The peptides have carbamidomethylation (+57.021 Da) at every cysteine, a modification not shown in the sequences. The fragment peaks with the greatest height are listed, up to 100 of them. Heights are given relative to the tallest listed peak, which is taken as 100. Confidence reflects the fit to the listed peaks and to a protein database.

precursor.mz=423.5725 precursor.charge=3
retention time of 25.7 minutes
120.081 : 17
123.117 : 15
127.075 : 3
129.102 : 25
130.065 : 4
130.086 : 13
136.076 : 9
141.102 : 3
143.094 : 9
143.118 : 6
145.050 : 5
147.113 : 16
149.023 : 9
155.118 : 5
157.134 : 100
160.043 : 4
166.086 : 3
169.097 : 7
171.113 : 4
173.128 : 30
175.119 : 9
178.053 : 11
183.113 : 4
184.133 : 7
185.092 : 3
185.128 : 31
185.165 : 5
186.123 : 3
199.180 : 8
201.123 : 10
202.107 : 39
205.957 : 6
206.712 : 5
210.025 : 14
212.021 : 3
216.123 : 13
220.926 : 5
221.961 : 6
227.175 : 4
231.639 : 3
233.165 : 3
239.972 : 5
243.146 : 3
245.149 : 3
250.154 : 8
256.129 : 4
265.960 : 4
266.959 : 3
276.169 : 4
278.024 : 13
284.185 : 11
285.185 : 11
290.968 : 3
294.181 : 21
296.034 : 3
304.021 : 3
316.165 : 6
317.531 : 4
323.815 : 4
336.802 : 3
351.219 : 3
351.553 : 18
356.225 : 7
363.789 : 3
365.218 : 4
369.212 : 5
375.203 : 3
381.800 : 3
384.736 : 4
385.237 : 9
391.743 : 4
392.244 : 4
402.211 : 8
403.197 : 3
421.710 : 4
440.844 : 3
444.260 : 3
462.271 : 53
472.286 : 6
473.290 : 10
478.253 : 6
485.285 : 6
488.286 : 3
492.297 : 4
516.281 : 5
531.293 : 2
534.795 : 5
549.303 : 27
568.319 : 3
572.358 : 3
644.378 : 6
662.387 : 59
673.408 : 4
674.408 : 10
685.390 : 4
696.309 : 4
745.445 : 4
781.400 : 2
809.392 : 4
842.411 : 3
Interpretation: TVIIDHGS[Dehydrated]GFLK
Posterior probability: 0.20
Other possibilities: TVIID[Dehydrated]HGSGFLK (0.10); another sequence or form (0.70)
Positional isomers that this scan does not fully resolve.
Annotation under the best match: y1 at 147.113, y8 at 842.411, y8^2 at 421.710, y9^2 at 478.253, y10^2 at 534.795, b2 at 201.123, y1-18 at 129.102, y1-17 at 130.086, y5-17 at 516.281, b2-18 at 183.113, a2 at 173.128, immonium F at 120.081

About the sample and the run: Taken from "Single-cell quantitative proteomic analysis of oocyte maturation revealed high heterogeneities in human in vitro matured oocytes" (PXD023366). Sample species: Homo sapiens. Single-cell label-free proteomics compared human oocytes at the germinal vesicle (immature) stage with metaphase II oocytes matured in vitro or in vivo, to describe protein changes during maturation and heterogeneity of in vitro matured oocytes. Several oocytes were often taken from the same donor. Experimental condition: material: oocyte (single cell); time: metaphase II; treatment: in vitro maturation. Proteolytic enzyme: trypsin. Setup: Q Exactive HF, HCD.